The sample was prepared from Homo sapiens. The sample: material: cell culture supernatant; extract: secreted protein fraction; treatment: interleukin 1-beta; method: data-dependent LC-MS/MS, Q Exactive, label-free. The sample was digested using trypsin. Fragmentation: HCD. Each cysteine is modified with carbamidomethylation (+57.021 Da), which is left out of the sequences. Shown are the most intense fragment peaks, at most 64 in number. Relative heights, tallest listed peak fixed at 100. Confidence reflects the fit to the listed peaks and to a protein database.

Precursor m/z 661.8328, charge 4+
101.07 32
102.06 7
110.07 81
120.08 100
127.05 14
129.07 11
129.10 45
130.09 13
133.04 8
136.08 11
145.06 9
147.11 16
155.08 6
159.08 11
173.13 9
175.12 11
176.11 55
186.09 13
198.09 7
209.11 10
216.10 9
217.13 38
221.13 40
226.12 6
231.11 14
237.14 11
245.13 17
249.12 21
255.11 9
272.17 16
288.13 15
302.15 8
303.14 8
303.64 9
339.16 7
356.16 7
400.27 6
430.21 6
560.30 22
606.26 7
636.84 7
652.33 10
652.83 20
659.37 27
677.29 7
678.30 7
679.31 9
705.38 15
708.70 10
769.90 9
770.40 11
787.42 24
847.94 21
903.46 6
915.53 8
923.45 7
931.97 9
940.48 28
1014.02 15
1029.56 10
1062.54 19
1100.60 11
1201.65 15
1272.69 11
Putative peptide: FTGSQPFGQGVEHATANKQVCKPR
Assignment confidence: 0.99
Runners-up: n/a
Chemical formula: C114H178N36O35S | Calculated mass: 2643.2976 Da | Source protein: Thrombospondin-1 (THBS1, P07996) | Organism: Homo sapiens | Stretches of unproven order: F1-T2, G3-Q5, G8-Q9, G10-V11
Assigned peaks:
101.07 → imm(Q)
102.06 → imm(E)
110.07 → imm(H)
120.08 → imm(F)
127.05 → int. GS-H2O
133.04 → imm(C(cam))
145.06 → int. GS
159.08 → int. TG
175.12 → y1
186.09 → int. GQ
198.09 → int. SQ-H2O
209.11 → int. HA
216.10 → int. SQ
217.13 → int. PF-CO
221.13 → a2
226.12 → int. QP
231.11 → b2-H2O
245.13 → int. PF
249.12 → b2
272.17 → y2
288.13 → b3-H2O
302.15 → int. PFG
400.27 → y3
430.21 → int. QPFG
560.30 → y4
636.84 → y11++
659.37 → y5
678.30 → b13-NH3++
705.38 → y12++
708.70 → y19+++
769.90 → y13++
770.40 → y6-NH3
787.42 → y6
847.94 → y15++
903.46 → y16-NH3++
915.53 → y7
931.97 → y17-NH3++
940.48 → y17++
1014.02 → y18++
1029.56 → y8
1062.54 → y19++
1100.60 → y9
1201.65 → y10
1272.69 → y11